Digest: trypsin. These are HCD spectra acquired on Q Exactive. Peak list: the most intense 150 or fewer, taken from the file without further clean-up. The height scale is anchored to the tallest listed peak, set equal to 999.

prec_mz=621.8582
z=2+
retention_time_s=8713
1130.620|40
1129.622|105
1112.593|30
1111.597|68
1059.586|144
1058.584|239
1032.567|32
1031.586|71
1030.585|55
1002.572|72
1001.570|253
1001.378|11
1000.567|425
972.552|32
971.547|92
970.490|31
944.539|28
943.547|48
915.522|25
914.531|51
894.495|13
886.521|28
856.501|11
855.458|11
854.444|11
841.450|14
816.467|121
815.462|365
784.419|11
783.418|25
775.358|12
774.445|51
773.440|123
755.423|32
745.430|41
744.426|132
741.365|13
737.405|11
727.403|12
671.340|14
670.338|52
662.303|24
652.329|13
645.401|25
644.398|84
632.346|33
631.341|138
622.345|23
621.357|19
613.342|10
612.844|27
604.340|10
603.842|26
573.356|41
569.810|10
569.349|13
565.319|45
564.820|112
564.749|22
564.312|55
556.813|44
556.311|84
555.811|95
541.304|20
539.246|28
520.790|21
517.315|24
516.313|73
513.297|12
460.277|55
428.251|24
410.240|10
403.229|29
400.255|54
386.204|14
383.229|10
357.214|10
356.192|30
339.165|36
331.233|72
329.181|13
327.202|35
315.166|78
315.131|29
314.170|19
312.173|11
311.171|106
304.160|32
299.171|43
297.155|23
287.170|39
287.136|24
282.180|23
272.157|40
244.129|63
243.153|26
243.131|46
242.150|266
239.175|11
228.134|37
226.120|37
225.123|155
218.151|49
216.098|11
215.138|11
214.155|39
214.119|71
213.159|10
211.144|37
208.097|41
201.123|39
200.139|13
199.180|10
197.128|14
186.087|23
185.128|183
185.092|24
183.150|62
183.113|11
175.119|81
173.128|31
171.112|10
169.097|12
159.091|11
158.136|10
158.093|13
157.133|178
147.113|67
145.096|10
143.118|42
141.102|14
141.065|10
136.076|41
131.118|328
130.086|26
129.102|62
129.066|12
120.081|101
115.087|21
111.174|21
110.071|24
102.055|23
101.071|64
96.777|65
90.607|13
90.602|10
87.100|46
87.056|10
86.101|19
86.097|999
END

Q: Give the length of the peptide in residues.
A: 12 residues in total.

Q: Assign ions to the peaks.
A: {"175.119": "y1+ +R", "304.160": "y2+ +E", "403.229": "y3+ +V", "516.313": "y4+ +L", "631.341": "y5+ +D", "744.426": "y6+ +L", "815.462": "y7+ +A", "914.531": "y8+ +V", "971.547": "y9+ +G", "1058.584": "y10+ +S", "1129.622": "y11+ +A", "185.128": "b2+ +IA", "272.157": "b3+ +S", "329.181": "b4+ +G", "428.251": "b5+ +V", "727.403": "b8+ +ALD", "158.093": "y1-NH3+", "287.136": "y2-NH3+", "386.204": "y3-NH3+", "520.790": "y10-H2O++", "311.171": "b4-H2O+", "410.240": "b5-H2O+", "157.133": "a2+", "400.255": "a5+", "143.118": "internal VA-CO", "171.112": "internal VA", "213.159": "internal LV", "216.098": "internal ASG", "226.120": "internal SGV-H2O", "228.134": "internal GVA", "244.129": "internal SGV", "315.166": "internal ASGV", "86.097": "imm(L/I)", "102.055": "imm(E)", "87.100": "imm(L/I) iso1", "158.136": "a2+ iso1", "312.173": "b4-H2O+ iso1", "517.315": "y4+ iso1", "632.346": "y5+ iso1", "745.430": "y6+ iso1", "816.467": "y7+ iso1", "915.522": "y8+ iso1", "972.552": "y9+ iso1", "1059.586": "y10+ iso1", "1130.620": "y11+ iso1"}

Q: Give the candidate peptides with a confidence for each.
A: IASGVALDLVER
Reliability: high
Other candidates: nothing close